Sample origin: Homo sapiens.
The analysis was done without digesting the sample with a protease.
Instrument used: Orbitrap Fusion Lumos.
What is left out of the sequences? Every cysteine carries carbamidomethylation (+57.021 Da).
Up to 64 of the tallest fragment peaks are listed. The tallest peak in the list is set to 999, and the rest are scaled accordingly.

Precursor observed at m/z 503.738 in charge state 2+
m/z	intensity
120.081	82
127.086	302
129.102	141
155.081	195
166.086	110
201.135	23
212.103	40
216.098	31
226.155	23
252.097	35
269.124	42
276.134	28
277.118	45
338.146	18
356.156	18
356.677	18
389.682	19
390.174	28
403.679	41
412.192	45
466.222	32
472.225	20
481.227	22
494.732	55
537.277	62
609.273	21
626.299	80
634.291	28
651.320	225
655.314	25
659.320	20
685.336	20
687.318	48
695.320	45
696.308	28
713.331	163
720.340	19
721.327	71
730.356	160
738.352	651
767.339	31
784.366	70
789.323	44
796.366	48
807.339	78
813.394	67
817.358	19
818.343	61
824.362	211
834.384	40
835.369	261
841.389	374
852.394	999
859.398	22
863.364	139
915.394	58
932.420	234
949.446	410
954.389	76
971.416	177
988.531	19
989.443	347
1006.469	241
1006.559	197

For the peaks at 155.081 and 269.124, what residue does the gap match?
Observed 114.043, residue mass 114.043, matched to asparagine (N).

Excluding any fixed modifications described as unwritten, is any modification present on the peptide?
None to report.

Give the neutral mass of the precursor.
Result 1005.461 Da; calc: (m/z − 1.00728) × 2.

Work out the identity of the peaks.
[(166.086, "y1+"), (537.277, "y4+"), (651.320, "y5+"), (738.352, "y6+"), (852.394, "y7+"), (949.446, "y8+"), (155.081, "b2+"), (269.124, "b3+"), (356.156, "b4+"), (626.299, "b6+"), (713.331, "b7+"), (841.389, "b8+"), (276.134, "y2-H2O+"), (277.118, "y2-NH3+"), (634.291, "y5-NH3+"), (720.340, "y6-H2O+"), (721.327, "y6-NH3+"), (834.384, "y7-H2O+"), (835.369, "y7-NH3+"), (932.420, "y8-NH3+"), (466.222, "y8-H2O++"), (252.097, "b3-NH3+"), (338.146, "b4-H2O+"), (609.273, "b6-NH3+"), (695.320, "b7-H2O+"), (696.308, "b7-NH3+"), (824.362, "b8-NH3+"), (412.192, "b8-H2O++"), (127.086, "a2+"), (685.336, "a7+"), (813.394, "a8+"), (494.732, "parent-H2O++"), (1006.469, "parent+"), (212.103, "internal-PN"), (216.098, "internal-SQ"), (472.225, "internal-NSNR"), (120.081, "imm. F")]

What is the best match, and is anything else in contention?
GPNSNRSQF [confident, 99%]

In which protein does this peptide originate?
RING-type E3 ubiquitin-protein ligase PPIL2 (PPIL2, Q13356), residues 372 to 380.

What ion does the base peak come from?
m/z 852.394, ion y7+, the last 7 residues (NSNRSQF), charge 1+.

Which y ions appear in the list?
y1, y4, y5, y6, y7 and y8.

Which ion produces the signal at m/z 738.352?
m/z 738.352 is assigned as y6+, that is, the last 6 residues (SNRSQF), charge 1+.